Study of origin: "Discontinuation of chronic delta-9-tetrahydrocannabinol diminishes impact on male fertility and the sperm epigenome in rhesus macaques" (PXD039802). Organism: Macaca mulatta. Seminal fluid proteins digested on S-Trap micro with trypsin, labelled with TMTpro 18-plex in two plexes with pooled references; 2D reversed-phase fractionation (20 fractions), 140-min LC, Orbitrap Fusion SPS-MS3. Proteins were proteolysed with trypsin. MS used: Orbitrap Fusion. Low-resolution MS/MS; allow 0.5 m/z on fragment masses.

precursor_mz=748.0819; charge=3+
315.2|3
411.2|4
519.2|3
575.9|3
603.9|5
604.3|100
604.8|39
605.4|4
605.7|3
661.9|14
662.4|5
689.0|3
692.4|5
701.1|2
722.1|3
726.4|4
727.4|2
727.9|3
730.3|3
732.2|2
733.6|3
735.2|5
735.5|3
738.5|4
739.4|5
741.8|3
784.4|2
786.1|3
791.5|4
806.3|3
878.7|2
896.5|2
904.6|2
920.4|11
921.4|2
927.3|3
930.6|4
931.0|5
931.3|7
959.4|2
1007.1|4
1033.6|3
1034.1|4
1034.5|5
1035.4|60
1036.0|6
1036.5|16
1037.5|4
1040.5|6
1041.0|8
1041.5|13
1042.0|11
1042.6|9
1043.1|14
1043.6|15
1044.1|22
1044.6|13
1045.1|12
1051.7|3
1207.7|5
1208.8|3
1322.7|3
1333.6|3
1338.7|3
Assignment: [+304.2071]-MQQVEN[+0.9840]GLSEK[+304.2071]TLR, probability 99%
Modifications: a TMTpro tag on the N-terminus, deamidation on N6 and a TMTpro tag on K11 | Formula: C83[13C]14H166N22[15N]4O31S | Calculated mass: 2241.2284 Da | Mass error: -2.0 ppm | Intensity explained: 40% | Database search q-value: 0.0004
Ion assignments: 575.9 (y7++), 604.3 (y8++), 661.9 (y9++), 692.4 (b3), 726.4 (y10++), 791.5 (b4), 920.4 (b5), 921.4 (b5 iso1), 1035.4 (b6), 1207.7 (y8), 1208.8 (y8 iso1), 1322.7 (y9)